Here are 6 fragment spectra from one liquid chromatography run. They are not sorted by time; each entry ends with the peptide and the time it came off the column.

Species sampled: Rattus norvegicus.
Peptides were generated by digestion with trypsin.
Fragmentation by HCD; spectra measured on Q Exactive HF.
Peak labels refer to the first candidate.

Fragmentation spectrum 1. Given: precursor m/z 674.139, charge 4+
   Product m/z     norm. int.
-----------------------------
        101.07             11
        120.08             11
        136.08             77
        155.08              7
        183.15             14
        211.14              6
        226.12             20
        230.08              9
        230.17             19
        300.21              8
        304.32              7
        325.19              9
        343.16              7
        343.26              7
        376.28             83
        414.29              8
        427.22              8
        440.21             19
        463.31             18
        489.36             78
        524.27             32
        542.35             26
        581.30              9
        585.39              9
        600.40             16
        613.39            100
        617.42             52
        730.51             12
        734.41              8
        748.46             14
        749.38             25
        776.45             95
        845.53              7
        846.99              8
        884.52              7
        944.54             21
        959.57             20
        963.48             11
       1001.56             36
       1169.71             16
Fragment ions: 376.28 (y1 +K(tmt)) | 489.36 (y2 +L) | 617.42 (y3 +Q) | 730.51 (y4 +L) | 845.53 (y5 +D) | 959.57 (y6 +N) | 1169.71 (y8 +PI) | 846.99 (y13++) | 343.26 (b1 +(tmt)-L) | 414.29 (b2 +A) | 542.35 (b3 +Q) | 613.39 (b4 +A) | 776.45 (b5 +Y) | 944.54 (b7 +PA) | 1001.56 (b8 +G) | 600.40 (y3-NH3) | 585.39 (a4) | 748.46 (a5) | 155.08 (int. GP) | 183.15 (int. PI-CO) | 211.14 (int. PI) | 226.12 (int. PAG) | 230.08 (int. ND) | 325.19 (int. PIN) | 343.16 (int. IND) | 427.22 (int. PTLD) | 440.21 (int. DPIN) | 524.27 (int. PPTLD) | 101.07 (immonium Q) | 136.08 (immonium Y) | 230.17 (whole tag)
Possible peptides:
#1 (tmt)-LAQAYPAGPPTLDPINDLQLK(tmt), 99%
tR = 50.3 min

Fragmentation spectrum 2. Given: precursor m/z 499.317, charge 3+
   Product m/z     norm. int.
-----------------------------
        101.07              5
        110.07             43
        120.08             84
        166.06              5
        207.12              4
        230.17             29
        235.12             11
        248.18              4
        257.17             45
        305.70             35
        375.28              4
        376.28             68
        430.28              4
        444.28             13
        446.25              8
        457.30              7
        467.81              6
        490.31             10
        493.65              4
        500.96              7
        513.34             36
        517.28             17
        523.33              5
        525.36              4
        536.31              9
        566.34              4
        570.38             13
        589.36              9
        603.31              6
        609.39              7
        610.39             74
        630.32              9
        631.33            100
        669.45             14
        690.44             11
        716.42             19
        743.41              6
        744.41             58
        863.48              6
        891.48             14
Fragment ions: 376.28 (y1 +K(tmt)) | 690.44 (y4 +SLN) | 457.30 (b2 +(tmt)-NI) | 570.38 (b3 +L) | 669.45 (b4 +V) | 110.07 (immonium H) | 230.17 (whole tag)
Possible peptides:
#1 (tmt)-NILVHSLNK(tmt), 99%
tR = 32.5 min

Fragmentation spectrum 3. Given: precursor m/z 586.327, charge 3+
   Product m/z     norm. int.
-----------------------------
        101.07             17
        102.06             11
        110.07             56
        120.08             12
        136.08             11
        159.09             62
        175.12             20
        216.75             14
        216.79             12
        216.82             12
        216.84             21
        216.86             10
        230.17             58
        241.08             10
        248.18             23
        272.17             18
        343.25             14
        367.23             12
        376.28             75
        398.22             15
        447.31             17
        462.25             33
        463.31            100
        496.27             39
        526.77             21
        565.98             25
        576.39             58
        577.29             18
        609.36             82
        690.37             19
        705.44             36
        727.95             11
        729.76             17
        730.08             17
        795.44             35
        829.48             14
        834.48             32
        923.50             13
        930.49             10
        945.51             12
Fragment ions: 376.28 (y1 +K(tmt)) | 463.31 (y2 +S) | 576.39 (y3 +L) | 705.44 (y4 +E) | 834.48 (y5 +E) | 367.23 (b1 +(tmt)-H) | 496.27 (b2 +E) | 609.36 (b3 +L) | 795.44 (b4 +W) | 398.22 (b4++) | 923.50 (b5 +Q) | 462.25 (b5++) | 526.77 (b6++ +E) | 945.51 (y6-NH3) | 101.07 (immonium Q) | 102.06 (immonium E) | 110.07 (immonium H) | 159.09 (immonium W) | 230.17 (whole tag)
Possible peptides:
#1 (tmt)-HELWQEELSK(tmt), 99%
tR = 35.2 min

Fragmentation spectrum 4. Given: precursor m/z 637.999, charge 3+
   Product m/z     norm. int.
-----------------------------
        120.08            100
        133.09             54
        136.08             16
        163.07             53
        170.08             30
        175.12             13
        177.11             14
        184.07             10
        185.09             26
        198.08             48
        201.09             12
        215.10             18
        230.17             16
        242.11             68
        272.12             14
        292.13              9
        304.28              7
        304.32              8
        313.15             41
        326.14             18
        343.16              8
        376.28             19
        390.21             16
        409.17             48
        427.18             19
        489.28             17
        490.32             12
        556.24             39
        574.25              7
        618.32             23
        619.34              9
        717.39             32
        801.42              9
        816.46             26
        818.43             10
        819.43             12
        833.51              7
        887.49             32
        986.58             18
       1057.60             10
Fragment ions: 175.12 (y1 +R) | 390.21 (y4 +GSA) | 489.28 (y5 +V) | 618.32 (y6 +E) | 717.39 (y7 +V) | 816.46 (y8 +V) | 887.49 (y9 +A) | 986.58 (y10 +V) | 1057.60 (y11 +A) | 185.09 (b2 +(ac)-AA) | 242.11 (b3 +G) | 313.15 (b4 +A) | 272.12 (int. AAE) | 343.16 (int. AAEA)
Possible peptides:
#1 (ac)-AAGAAEAAEAAVAVVEVGSAR, 99%
tR = 55.3 min

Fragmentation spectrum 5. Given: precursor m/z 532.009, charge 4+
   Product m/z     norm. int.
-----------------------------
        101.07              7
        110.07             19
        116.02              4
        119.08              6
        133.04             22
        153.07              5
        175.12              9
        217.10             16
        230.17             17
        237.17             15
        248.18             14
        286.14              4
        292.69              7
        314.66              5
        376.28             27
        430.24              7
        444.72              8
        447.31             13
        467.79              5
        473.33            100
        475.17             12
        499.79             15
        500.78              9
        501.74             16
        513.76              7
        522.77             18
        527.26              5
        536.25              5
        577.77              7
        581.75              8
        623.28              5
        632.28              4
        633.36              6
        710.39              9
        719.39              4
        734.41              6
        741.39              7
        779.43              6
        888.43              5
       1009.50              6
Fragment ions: 376.28 (y1 +K(tmt)) | 473.33 (y2 +P) | 237.17 (y2++) | 633.36 (y3 +C(cam)) | 734.41 (y4 +T) | 527.26 (b2 +(tmt)-C(cam)H) | 314.66 (b3++ +T) | 741.39 (b4 +I) | 888.43 (b5 +M(ox)) | 444.72 (b5++) | 501.74 (b6++ +N) | 581.75 (b7++ +C(cam)) | 632.28 (b8++ +T) | 623.28 (b8-H2O++) | 101.07 (immonium Q) | 110.07 (immonium H) | 133.04 (immonium C(cam)) | 230.17 (whole tag)
Possible peptides:
#1 (tmt)-C(cam)HTIM(ox)NC(cam)TQTC(cam)PK(tmt), 99%
tR = 15.3 min

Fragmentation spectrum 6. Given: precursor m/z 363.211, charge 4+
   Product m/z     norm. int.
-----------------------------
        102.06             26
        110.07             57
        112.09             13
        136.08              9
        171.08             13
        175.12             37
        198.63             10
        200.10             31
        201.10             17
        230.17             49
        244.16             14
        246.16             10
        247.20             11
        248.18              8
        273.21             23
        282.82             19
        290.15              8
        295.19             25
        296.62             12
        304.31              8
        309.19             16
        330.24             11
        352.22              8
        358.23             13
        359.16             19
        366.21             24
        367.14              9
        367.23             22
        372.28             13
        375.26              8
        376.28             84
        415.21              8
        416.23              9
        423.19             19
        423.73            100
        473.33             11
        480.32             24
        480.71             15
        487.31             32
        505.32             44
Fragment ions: 376.28 (y1 +K(tmt)) | 505.32 (y2 +E) | 367.23 (b1 +(tmt)-H) | 480.32 (b2 +L) | 309.19 (b3++ +H) | 366.21 (b4++ +N) | 423.73 (b5++ +D) | 282.82 (b5+++) | 487.31 (y2-H2O) | 244.16 (y2-H2O++) | 415.21 (b5-NH3++) | 367.14 (int. HND) | 102.06 (immonium E) | 110.07 (immonium H) | 230.17 (whole tag)
Possible peptides:
#1 (tmt)-HLHNDVEK(tmt), 99%
tR = 11.9 min